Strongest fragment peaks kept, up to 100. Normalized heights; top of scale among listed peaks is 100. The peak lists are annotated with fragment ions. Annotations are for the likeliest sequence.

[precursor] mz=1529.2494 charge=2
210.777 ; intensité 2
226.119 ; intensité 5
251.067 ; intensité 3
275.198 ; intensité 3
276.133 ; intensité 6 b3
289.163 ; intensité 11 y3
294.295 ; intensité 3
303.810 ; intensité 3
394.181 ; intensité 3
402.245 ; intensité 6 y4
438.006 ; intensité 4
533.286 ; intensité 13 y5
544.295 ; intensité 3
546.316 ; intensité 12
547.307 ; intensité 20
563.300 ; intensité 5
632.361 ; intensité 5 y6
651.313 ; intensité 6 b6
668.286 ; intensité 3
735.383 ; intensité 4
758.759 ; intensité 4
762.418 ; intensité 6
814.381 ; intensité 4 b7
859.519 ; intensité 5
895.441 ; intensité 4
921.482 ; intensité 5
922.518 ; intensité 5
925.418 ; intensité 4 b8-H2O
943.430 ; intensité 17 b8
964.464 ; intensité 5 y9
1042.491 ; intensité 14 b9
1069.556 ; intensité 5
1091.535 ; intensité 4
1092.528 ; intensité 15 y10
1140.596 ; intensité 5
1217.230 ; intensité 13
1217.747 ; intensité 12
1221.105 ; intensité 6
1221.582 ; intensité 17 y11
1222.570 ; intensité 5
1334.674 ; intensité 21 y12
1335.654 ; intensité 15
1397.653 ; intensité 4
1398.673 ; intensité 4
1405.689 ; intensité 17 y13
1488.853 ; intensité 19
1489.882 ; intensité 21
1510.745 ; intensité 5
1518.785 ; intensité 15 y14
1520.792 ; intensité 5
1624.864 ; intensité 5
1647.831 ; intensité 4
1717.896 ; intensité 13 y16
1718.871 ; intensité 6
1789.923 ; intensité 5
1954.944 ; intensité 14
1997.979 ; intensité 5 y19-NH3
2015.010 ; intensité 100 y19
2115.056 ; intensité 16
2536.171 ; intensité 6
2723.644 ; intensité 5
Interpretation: GFAFVEYEVPEAAQLALEQMNSVMLGGR isolated at M+1 90%
Molecular formula: C136H210N34O42S2 | Calculated mass: 3055.4783 Da | Intensity explained: 51% | Order taken from the database: G1-A3, F4-E6, P10-A12, A13-Q14, M20-S22, G26-R28

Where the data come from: Organism of origin: Homo sapiens. Sample details: strain: U2OS; treatment: untreated; time: 0 h; extract: His10-SUMO-2 conjugate purification (denaturing). Enzyme used for proteolysis: trypsin. Precursors were fragmented using HCD.